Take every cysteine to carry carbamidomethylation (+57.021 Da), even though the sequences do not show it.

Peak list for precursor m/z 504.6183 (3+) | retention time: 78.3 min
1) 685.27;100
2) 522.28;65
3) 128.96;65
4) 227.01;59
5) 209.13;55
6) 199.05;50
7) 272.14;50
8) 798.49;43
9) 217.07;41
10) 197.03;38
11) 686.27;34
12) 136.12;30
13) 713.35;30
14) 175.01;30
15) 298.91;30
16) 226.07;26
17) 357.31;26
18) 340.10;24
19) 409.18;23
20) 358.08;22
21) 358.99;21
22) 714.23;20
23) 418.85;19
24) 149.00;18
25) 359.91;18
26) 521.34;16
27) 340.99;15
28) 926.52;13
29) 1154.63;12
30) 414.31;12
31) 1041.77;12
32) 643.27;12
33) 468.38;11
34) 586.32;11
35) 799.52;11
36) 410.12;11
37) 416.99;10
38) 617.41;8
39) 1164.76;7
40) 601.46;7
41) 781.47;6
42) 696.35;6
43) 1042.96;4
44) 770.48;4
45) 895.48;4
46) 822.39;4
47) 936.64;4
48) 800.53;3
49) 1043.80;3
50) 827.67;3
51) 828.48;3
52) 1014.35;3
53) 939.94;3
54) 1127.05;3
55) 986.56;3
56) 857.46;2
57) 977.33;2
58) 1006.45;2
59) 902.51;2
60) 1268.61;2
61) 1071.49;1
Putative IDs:
  [Delta:H(2)C(2)]-ISMLDKIYIHPR - very likely
Mods: an acetaldehyde adduct on the N-terminus; Explained intensity: 56%; Protein match: Prothrombin (F2, P00735)
Ions assigned:
1) 685.27;100 y5
2) 522.28;65 y4
3) 128.96;65 n/a
4) 227.01;59 b2
5) 209.13;55 b2-H2O
6) 199.05;50 a2
7) 272.14;50 y2
8) 798.49;43 y6
9) 217.07;41 n/a
10) 197.03;38 n/a
11) 686.27;34 y5 M+1
12) 136.12;30 imm(Y)
13) 713.35;30 n/a
14) 175.01;30 y1
15) 298.91;30 n/a
16) 226.07;26 n/a
17) 357.31;26 n/a
18) 340.10;24 b3-H2O
19) 409.18;23 y3
20) 358.08;22 n/a
21) 358.99;21 n/a
22) 714.23;20 n/a
23) 418.85;19 n/a
24) 149.00;18 n/a
25) 359.91;18 n/a
26) 521.34;16 y8^2
27) 340.99;15 n/a
28) 926.52;13 y7
29) 1154.63;12 y9
30) 414.31;12 b7^2
31) 1041.77;12 n/a
32) 643.27;12 y10^2
33) 468.38;11 n/a
34) 586.32;11 b5
35) 799.52;11 y6 M+1
36) 410.12;11 n/a
37) 416.99;10 n/a
38) 617.41;8 n/a
39) 1164.76;7 n/a
40) 601.46;7 n/a
41) 781.47;6 n/a
42) 696.35;6 b6-H2O
43) 1042.96;4 n/a
44) 770.48;4 n/a
45) 895.48;4 n/a
46) 822.39;4 n/a
47) 936.64;4 n/a
48) 800.53;3 n/a
49) 1043.80;3 n/a
50) 827.67;3 n/a
51) 828.48;3 n/a
52) 1014.35;3 n/a
53) 939.94;3 n/a
54) 1127.05;3 n/a
55) 986.56;3 n/a
56) 857.46;2 n/a
57) 977.33;2 n/a
58) 1006.45;2 n/a
59) 902.51;2 n/a
60) 1268.61;2 y10-NH3
61) 1071.49;1 n/a

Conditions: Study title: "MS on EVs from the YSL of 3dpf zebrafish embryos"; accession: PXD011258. The sample is from Danio rerio. The peptides result from digestion with trypsin. Mass spectrometer LTQ Orbitrap, fragmentation HCD. Fragment masses are of low resolution, good to about 0.5 m/z.